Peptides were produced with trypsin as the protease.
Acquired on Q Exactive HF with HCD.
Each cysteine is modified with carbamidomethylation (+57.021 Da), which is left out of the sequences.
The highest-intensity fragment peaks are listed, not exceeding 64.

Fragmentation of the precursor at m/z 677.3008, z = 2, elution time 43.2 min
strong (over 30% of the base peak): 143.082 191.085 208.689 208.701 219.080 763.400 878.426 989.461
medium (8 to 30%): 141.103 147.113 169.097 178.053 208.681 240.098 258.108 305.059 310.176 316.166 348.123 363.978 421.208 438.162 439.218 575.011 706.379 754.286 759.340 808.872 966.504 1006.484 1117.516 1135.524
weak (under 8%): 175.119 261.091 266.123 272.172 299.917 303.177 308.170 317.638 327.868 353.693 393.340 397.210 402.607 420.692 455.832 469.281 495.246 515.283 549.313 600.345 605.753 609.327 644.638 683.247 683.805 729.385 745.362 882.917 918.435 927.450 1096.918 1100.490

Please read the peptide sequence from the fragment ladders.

Precursor at m/z 677.3008 and 2+, hence neutral mass 1352.587 Da.

The y-ion series, read from the C-terminus, with a start of 19.018 (water plus a proton):
y1 147.113: +128.095 = K
y2 310.176: +163.063 = Y
y3 439.218: +129.042 = E
y5 609.327: +170.109 = tentatively A + V, or G + L/I, order unknown
y6 706.379: +97.052 = P
y7 763.400: +57.021 = G
y8 878.426: +115.026 = tentatively D
y9 1006.484: +128.058 = Q
y10 1135.524: +129.040 = E
Final y -> MH+: 218.07 = tentatively A + M(+15.99), or M + S, order unknown

b series, N-terminal end first, starting from the mass of a proton (1.007):
b2 219.080: +218.073 = tentatively A + M(+15.99), or M + S, order unknown
b3 348.123: +129.043 = E

Result: <gap 218.073>EQ<gap 115.026>GP<gap 170.109>EYK, incomplete where a mass is shown.

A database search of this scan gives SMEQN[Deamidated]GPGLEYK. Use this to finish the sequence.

218.073: SM, 218.073 by calculation
115.026: N[Deamidated], 115.027 by calculation
170.109: GL, 170.106 by calculation
The peptide's calculated mass is 1352.592 Da.

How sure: 90%
Annotated peaks: y1 = 147.113 | a2 = 191.085 | b2 = 219.080 | internal EQ-H2O = 240.098 | internal EQ = 258.108 | internal ME = 261.091 | y2 = 310.176 | b3 = 348.123 | y6^2 = 353.693 | internal PGLE = 397.210 | y3-H2O = 421.208 | y3 = 439.218 | y5 = 609.327 | y6 = 706.379 | y7 = 763.400 | y8 = 878.426 | y9-NH3 = 989.461 | y9 = 1006.484 | y10-H2O = 1117.516 | y10 = 1135.524